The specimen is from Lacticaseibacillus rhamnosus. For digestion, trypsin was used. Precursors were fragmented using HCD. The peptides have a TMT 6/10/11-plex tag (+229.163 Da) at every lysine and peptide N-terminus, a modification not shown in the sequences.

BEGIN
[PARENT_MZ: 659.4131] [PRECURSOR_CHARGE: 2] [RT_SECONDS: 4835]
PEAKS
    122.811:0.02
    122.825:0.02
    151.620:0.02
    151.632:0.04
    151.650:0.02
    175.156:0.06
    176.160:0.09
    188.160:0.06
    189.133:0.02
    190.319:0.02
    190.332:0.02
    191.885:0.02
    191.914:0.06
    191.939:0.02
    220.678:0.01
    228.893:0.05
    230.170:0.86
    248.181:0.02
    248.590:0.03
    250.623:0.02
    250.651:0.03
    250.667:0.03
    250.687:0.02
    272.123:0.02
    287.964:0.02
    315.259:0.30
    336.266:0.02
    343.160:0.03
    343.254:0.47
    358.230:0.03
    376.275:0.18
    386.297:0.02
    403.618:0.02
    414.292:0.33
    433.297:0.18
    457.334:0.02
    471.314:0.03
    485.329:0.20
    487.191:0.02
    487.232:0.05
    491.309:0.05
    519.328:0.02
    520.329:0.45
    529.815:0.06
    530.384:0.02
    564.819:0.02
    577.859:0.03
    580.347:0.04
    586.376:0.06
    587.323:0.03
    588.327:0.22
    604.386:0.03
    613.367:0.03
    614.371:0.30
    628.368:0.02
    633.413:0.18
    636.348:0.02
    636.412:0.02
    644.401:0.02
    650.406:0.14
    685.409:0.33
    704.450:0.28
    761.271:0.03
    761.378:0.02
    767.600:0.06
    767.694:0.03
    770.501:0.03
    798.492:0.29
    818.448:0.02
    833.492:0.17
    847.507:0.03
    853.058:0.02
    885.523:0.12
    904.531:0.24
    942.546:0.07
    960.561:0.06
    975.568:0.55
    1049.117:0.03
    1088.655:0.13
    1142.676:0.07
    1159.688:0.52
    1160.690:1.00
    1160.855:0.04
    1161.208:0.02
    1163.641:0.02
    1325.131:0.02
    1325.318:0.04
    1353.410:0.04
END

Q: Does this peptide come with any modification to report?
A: Nope.

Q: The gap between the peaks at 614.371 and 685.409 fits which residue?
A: The peaks are 71.038 apart, matching alanine (A) with residue mass 71.037.

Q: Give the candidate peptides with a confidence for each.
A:
1. IAAEAISGK	very high, 99%

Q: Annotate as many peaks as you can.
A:
230.17  cleaved tag
975.57  y8
343.25  b1
520.33  y3
414.29  b2
685.41  b5
614.37  b4
315.26  a1
798.49  b6
704.45  y5
904.53  y7
485.33  b3
433.30  y2
376.28  y1
633.41  y4
833.49  y6
650.41  precursor-H2O(2+)
885.52  b7
942.55  b8
586.38  a4
770.50  a6
343.16  internal-AAEA
386.30  a2
457.33  a3
272.12  internal-AAE

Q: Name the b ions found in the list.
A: b1, b2, b3, b4, b5, b6, b7 and b8.